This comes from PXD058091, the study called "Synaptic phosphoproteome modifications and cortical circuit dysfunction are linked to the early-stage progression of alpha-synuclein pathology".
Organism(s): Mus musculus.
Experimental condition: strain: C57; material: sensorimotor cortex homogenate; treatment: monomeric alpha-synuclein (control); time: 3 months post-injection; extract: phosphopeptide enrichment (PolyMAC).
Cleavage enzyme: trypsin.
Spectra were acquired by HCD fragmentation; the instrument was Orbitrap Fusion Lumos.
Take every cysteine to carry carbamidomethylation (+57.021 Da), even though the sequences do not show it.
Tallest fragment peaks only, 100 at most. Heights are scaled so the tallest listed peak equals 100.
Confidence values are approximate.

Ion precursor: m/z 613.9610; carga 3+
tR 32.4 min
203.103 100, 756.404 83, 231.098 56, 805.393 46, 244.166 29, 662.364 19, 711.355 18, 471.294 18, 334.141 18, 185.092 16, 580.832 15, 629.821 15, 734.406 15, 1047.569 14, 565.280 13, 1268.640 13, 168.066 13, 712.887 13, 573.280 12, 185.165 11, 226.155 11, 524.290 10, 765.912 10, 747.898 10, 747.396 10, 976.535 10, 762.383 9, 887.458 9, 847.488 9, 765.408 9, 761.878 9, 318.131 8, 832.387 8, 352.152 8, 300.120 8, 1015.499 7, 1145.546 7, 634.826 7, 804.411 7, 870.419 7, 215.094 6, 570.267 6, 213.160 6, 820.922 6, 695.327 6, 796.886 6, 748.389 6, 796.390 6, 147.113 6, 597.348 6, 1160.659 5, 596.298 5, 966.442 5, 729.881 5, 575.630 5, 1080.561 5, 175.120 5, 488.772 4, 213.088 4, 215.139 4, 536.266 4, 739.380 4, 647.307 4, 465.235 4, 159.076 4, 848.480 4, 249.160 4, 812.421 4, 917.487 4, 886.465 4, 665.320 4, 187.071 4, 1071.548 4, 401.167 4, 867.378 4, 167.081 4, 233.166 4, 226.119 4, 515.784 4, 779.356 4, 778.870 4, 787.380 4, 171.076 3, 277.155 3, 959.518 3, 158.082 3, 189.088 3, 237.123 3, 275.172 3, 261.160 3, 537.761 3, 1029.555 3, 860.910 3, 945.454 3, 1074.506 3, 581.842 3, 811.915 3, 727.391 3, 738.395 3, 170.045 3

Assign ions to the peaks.
147.113 → y1
171.076 → internal-ST-H2O
189.088 → internal-ST
203.103 → a2
213.088 → b2-H2O
226.155 → y2-H2O
231.098 → b2
244.166 → y2
249.160 → internal-YL-CO
277.155 → internal-YL
300.120 → b3-H2O
318.131 → b3
334.141 → internal-STY-H2O
352.152 → internal-STY
401.167 → b4-H2O
465.235 → internal-STYL
488.772 → y8-H3PO4++
524.290 → y9-H3PO4++
537.761 → y8++
573.280 → b10++
580.832 → y10-H3PO4++
597.348 → y5-H3PO4
629.821 → y10++
662.364 → y11-H3PO4++
695.327 → b6
711.355 → y11++
712.887 → y12-H3PO4++
734.406 → y6-H3PO4
756.404 → y13-H3PO4++
761.878 → y12++
762.383 → y12++ isotope
796.390 → y13-H2O++
796.886 → y13-NH3++
805.393 → y13++
820.922 → y14-H3PO4++
832.387 → y6
847.488 → y7-H3PO4
860.910 → y14-H2O++
976.535 → y8-H3PO4
1047.569 → y9-H3PO4
1074.506 → y8
1145.546 → b10
1160.659 → y10-H3PO4

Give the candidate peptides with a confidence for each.
TESTYLAEIHRQS[Phospho]PK (confidence 0.99)

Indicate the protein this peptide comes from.
Protein Aster-B (Gramd1b, Q80TI0), residues 538 to 552.

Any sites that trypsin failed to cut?
Cleavage was missed after R11, for a total of 1.

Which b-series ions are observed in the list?
b2, b3, b6 and b10.